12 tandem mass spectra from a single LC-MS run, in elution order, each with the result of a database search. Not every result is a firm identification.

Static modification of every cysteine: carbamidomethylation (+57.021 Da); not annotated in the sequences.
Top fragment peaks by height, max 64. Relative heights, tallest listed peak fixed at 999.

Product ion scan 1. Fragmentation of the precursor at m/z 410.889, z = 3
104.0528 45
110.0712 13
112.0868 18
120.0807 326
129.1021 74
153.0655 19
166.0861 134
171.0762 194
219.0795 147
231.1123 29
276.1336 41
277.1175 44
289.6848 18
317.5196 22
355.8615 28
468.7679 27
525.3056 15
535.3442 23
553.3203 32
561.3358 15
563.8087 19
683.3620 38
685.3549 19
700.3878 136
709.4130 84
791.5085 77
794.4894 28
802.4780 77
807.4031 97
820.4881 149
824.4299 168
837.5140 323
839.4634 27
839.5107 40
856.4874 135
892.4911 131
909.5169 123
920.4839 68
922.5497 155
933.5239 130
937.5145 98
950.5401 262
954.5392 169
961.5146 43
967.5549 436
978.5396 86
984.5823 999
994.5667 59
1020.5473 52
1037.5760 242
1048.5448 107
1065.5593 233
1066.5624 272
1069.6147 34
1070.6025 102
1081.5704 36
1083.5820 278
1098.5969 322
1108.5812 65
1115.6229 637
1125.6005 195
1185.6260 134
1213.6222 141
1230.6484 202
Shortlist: {"DMKRHRIQF": "99%"}
Modified residues: none
Marked peaks:
ion	m/z
y1	166.0861
y5	700.3878
y6	856.4874
y7	984.5823
y8	1115.6229
b6	824.4299
b7	937.5145
y2-H2O	276.1336
y2-NH3	277.1175
y5-NH3	683.3620
y6-NH3	839.4634
y7-NH3	967.5549
y8-NH3	1098.5969
b6-NH3	807.4031
b7-NH3	920.4839
b8-NH3	1048.5448
a2	219.0795
a7	909.5169
prec	1230.6484
Imm-M	104.0528
Imm-H	110.0712
Imm-R-NH3	112.0868
Imm-F	120.0807

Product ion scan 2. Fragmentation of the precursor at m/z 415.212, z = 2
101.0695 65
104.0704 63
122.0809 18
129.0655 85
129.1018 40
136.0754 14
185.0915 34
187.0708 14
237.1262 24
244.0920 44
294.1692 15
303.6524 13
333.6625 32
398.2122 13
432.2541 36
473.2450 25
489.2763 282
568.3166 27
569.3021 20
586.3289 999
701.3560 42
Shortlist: {"GADPGSRGL": "98%"}
Modified residues: none
Marked peaks:
ion	m/z
y4	432.2541
y5	489.2763
y6	586.3289
y7	701.3560
b2	129.0655
b3	244.0920
y6-H2O	568.3166
y6-NH3	569.3021
a2	101.0695
internal-AD	187.0708
internal-PGSR	398.2122

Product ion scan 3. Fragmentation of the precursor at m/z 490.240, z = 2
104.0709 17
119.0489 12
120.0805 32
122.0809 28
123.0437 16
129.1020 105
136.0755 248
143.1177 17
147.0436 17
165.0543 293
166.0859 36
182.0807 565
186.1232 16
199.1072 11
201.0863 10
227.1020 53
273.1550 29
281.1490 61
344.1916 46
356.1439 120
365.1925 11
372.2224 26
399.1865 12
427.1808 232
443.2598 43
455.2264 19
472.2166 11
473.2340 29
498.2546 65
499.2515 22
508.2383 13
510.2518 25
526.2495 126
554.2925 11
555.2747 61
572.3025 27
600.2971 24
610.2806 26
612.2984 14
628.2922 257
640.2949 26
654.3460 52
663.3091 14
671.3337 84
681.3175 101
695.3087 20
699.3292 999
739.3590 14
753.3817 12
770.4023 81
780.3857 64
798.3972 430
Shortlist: {"TPTSGPSAVY": "90%", "PSLNSEAVY": "5%"}
Modified residues: none
Marked peaks, taking the likeliest candidate:
ion	m/z
y1	182.0807
y2	281.1490
b2	199.1072
b7	628.2922
b8	699.3292
b9	798.3972
b7-H2O	610.2806
b8-H2O	681.3175
b9-H2O	780.3857
a7	600.2971
a8	671.3337
a9	770.4023
Imm-Y	136.0755

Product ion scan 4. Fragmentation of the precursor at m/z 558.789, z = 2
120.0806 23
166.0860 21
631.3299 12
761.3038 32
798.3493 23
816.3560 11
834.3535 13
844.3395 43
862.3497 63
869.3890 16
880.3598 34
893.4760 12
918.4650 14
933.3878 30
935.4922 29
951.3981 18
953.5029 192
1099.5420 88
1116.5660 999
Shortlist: {"PPPGHGVHRY": "60%", "none of these": "40%"}
Marked peaks:
ion	m/z
y5	631.3299
b9	935.4922
b9-NH3	918.4650
prec	1116.5660

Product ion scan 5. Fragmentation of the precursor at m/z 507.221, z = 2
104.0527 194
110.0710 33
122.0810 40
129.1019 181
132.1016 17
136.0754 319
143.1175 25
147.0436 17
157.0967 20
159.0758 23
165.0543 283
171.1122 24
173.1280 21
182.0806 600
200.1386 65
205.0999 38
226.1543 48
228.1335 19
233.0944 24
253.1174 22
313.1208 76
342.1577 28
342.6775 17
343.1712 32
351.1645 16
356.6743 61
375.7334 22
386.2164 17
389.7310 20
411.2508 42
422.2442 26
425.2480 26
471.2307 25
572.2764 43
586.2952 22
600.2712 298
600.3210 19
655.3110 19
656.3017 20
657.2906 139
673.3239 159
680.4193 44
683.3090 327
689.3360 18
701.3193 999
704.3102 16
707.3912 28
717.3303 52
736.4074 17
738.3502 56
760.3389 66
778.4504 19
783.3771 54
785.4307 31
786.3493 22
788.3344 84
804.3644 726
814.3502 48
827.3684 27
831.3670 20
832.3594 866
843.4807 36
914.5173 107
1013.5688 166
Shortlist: {"DARAGETMY": "99%"}
Modified residues: none
Marked peaks:
ion	m/z
y1	182.0806
y2	313.1208
y7	827.3684
b3	343.1712
b5	471.2307
b6	600.2712
b7	701.3193
b7++	351.1645
b8	832.3594
b7-H2O	683.3090
b7-H2O++	342.1577
b8-H2O	814.3502
a2	159.0758
a6	572.2764
a7	673.3239
a8	804.3644
internal-TM-CO	205.0999
internal-TM	233.0944
Imm-M	104.0527
Imm-Y	136.0754

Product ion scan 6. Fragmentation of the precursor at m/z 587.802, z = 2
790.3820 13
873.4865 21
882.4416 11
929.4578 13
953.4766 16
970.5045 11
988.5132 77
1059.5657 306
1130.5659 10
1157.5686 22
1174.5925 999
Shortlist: {"DIRQERTAW": "90%"}
Modified residues: none
Marked peaks:
ion	m/z
y6	790.3820
y8	1059.5657
b8	970.5045
y7-NH3	929.4578
b7-NH3	882.4416
b8-NH3	953.4766
prec	1174.5925

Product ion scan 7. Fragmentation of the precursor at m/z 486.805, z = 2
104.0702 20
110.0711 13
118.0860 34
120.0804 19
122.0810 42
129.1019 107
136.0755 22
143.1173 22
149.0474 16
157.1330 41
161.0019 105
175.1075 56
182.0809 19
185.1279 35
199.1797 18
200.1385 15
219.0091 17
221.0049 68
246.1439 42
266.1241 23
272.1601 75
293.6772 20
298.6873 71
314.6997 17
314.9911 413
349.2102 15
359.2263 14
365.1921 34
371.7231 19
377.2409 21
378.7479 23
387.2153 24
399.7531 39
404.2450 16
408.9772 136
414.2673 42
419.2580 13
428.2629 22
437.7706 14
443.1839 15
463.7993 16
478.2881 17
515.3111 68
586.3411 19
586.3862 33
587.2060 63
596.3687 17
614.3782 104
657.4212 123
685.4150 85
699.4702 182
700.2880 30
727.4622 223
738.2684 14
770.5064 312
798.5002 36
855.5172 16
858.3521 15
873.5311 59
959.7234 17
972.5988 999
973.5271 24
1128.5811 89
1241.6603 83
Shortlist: {"RVMKVLAGV": "99%"}
Modified residues: none
Marked peaks:
ion	m/z
y1	118.0860
y2	175.1075
y3	246.1439
y4	359.2263
y6	586.3862
b3	387.2153
b4	515.3111
b5	614.3782
b6	727.4622
b7	798.5002
b7++	399.7531
b8	855.5172
b8++	428.2629
b5-H2O	596.3687
b5-H2O++	298.6873
b8-H2O++	419.2580
a6	699.4702
a7	770.5064
prec-NH3++	478.2881
prec	972.5988

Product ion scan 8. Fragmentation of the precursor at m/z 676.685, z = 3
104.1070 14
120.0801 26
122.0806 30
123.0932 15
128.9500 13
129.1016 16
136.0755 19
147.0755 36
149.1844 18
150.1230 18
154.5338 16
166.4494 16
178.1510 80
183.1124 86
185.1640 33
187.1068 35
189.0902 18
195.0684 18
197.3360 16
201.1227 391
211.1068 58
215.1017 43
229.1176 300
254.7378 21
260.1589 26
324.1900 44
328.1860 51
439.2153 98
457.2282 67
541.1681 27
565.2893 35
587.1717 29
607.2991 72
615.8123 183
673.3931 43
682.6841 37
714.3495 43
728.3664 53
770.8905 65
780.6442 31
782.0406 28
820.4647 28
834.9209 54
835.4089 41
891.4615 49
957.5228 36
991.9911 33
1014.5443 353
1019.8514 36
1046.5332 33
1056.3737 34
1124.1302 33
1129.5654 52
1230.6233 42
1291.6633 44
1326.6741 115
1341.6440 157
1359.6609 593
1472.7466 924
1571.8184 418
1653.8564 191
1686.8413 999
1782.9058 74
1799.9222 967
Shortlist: {"EVIDVLETDGHFREKLQ": "99%"}
Modified residues: none
Marked peaks:
ion	m/z
y1	147.0755
y2	260.1589
y5	673.3931
y6	820.4647
y7	957.5228
y8	1014.5443
y9	1129.5654
y9++	565.2893
y10	1230.6233
y10++	615.8123
y11	1359.6609
y12	1472.7466
y13	1571.8184
y14	1686.8413
y15	1799.9222
b2	229.1176
b4	457.2282
y10-NH3++	607.2991
y11-H2O	1341.6440
y12-NH3++	728.3664
y14-H2O++	834.9209
y14-NH3++	835.4089
y15-NH3	1782.9058
y15-H2O++	891.4615
b2-H2O	211.1068
b3-H2O	324.1900
b4-H2O	439.2153
a2	201.1227
internal-DV-CO	187.1068
internal-DV	215.1017
internal-VID	328.1860
Imm-F	120.0801

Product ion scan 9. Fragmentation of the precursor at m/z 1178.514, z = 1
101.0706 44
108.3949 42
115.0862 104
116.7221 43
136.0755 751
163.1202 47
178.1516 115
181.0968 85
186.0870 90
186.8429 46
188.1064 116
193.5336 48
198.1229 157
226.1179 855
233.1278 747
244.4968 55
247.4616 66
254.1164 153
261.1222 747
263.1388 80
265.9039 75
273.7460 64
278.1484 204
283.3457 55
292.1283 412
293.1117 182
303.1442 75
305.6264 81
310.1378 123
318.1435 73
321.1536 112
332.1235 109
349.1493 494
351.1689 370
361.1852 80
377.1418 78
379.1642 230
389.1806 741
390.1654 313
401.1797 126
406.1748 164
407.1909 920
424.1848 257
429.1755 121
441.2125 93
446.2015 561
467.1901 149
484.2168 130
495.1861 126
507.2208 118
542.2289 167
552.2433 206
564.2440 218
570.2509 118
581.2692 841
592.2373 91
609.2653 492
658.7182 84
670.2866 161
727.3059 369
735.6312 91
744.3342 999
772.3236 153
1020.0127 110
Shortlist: {"YPYQGYPQY": "99%"}
Modified residues: none
Marked peaks:
ion	m/z
y2	310.1378
y3	407.1909
y4	570.2509
b2	261.1222
b3	424.1848
b4	552.2433
b5	609.2653
b6	772.3236
y2-H2O	292.1283
y3-H2O	389.1806
b5-NH3	592.2373
a2	233.1278
a5	581.2692
a6	744.3342
internal-GYP	318.1435
internal-YQG	349.1493
internal-PYQG	446.2015
Imm-Q	101.0706
Imm-Y	136.0755

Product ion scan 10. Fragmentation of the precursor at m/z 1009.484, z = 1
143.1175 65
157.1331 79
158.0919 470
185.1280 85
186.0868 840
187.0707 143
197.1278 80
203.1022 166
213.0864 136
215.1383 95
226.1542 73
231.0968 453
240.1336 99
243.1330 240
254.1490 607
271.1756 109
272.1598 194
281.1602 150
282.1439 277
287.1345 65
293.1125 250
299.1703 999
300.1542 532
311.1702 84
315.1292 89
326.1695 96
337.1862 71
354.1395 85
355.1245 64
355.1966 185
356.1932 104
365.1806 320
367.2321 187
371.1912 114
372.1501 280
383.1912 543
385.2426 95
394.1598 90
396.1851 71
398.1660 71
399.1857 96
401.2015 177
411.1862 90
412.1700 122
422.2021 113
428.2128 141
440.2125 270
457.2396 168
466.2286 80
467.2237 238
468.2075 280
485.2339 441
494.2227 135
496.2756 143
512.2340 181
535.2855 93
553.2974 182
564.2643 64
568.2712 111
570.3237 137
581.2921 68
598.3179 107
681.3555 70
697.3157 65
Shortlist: {"NAIEGLTEY": "99%"}
Modified residues: none
Marked peaks:
ion	m/z
y3	412.1700
b2	186.0868
b3	299.1703
b4	428.2128
b5	485.2339
b6	598.3179
y2-H2O	293.1125
y3-H2O	394.1598
y5-H2O	564.2643
b4-NH3	411.1862
b5-H2O	467.2237
b5-NH3	468.2075
b6-NH3	581.2921
b7-H2O	681.3555
a2	158.0919
a3	271.1756
a5	457.2396
a6	570.3237
internal-GLT-H2O	254.1490
internal-GLT	272.1598
internal-IEG-H2O	282.1439
internal-IEG	300.1542
internal-AIEG	371.1912
internal-EGLT	401.2015

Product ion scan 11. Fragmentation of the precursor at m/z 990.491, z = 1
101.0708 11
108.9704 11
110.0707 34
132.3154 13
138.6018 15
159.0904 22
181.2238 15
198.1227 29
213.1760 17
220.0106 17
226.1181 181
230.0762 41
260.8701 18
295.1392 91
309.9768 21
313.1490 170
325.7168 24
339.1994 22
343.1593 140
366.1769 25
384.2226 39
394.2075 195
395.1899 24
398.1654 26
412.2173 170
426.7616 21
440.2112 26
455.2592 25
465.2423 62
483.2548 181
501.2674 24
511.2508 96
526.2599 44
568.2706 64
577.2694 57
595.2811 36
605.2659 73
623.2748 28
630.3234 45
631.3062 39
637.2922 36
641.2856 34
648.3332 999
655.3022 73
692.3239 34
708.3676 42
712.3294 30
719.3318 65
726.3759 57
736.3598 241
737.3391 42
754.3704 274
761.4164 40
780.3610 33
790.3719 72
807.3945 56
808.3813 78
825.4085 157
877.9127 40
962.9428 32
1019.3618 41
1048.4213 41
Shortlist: {"NDLPQSVAF": "99%"}
Modified residues: none
Marked peaks:
ion	m/z
y6	648.3332
y7	761.4164
b2	230.0762
b3	343.1593
b4	440.2112
b5	568.2706
b6	655.3022
b7	754.3704
b8	825.4085
y6-H2O	630.3234
y6-NH3	631.3062
b6-H2O	637.2922
b7-H2O	736.3598
b7-NH3	737.3391
b8-H2O	807.3945
b8-NH3	808.3813
a4	412.2173
a7	726.3759
internal-PQ-CO	198.1227
internal-PQ	226.1181
internal-PQS-H2O	295.1392
internal-PQS	313.1490
internal-LPQ	339.1994
internal-PQSVA	483.2548
Imm-Q	101.0708

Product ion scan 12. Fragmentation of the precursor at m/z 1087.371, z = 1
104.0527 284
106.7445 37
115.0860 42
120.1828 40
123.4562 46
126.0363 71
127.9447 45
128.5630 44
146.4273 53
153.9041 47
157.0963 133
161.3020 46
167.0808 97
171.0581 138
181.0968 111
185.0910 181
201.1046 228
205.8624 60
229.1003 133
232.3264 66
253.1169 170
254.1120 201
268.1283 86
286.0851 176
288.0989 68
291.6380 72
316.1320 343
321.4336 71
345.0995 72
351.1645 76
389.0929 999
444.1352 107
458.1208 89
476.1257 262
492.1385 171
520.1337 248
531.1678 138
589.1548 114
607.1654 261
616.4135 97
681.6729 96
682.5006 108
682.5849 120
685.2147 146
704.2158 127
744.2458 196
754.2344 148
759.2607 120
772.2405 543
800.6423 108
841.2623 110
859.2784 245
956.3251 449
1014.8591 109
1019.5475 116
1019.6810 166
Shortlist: {"MPDDM(ox)NFSD": "90%"}
Modified residues: oxidation on M5
Marked peaks:
ion	m/z
y6	744.2458
y7	859.2784
y8	956.3251
b2	229.1003
y7-H2O	841.2623
a2	201.1046
a3	316.1320
internal-DDM(ox)N	492.1385
Imm-M	104.0527

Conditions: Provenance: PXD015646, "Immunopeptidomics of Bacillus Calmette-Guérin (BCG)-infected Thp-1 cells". Sample details: organism: Homo sapiens infected with Mycobacterium bovis BCG; strain: THP-1; material: macrophage-like cells (PMA-differentiated); treatment: infection with BCG-GFP; extract: HLA class I-bound peptides (W6/32 immunoprecipitation); fraction: pooled odd HPLC fractions. Note that the peptides were measured with no protease digestion. Acquired on Orbitrap Fusion Lumos.